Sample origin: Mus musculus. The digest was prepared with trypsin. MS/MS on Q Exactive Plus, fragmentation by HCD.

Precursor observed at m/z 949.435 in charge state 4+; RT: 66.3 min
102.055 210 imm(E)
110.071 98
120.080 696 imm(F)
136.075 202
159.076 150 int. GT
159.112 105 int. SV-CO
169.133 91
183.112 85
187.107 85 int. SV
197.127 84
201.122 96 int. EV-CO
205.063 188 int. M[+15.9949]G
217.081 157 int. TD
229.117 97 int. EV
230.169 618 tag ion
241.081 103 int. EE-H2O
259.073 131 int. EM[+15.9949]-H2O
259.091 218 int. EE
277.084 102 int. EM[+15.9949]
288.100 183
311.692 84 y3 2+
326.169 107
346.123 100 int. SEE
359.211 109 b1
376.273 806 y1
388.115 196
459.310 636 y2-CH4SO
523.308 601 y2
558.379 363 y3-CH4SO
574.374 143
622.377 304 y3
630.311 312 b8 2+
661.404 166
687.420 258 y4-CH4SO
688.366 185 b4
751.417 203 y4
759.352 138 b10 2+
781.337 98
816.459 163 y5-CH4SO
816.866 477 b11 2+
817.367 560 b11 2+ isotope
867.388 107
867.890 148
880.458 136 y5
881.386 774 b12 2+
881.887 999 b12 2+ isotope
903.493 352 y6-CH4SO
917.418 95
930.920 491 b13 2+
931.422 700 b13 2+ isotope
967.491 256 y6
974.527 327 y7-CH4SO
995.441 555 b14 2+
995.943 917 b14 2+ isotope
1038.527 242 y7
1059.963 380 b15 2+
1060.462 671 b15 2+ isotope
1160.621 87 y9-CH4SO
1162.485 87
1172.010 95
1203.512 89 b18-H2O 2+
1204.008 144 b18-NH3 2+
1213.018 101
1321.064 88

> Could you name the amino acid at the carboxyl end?
It is lysine (K).

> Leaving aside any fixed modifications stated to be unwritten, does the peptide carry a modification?
Yes, the following: a TMT 6/10/11-plex tag on the N-terminus, oxidation on M16, oxidation on M27 and a TMT 6/10/11-plex tag on K28.

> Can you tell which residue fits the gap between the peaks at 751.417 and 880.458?
Peak-to-peak difference 129.041; matches glutamate (E), residue mass 129.043.

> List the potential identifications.
[+229.1629]-ELTDRNWDEEDEVEEM[+15.9949]GTFSVASEEVM[+15.9949]K[+229.1629] (confidence 99%)

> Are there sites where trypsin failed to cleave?
Yes, 1; the enzyme did not cut after R5.

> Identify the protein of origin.
Nuclear pore complex protein Nup50 (Nup50, Q9JIH2), residues 9 to 36.

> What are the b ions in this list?
b1, b4, b8, b10, b11, b12, b13, b14 and b15.

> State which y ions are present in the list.
y1, y2, y3, y4, y5, y6 and y7.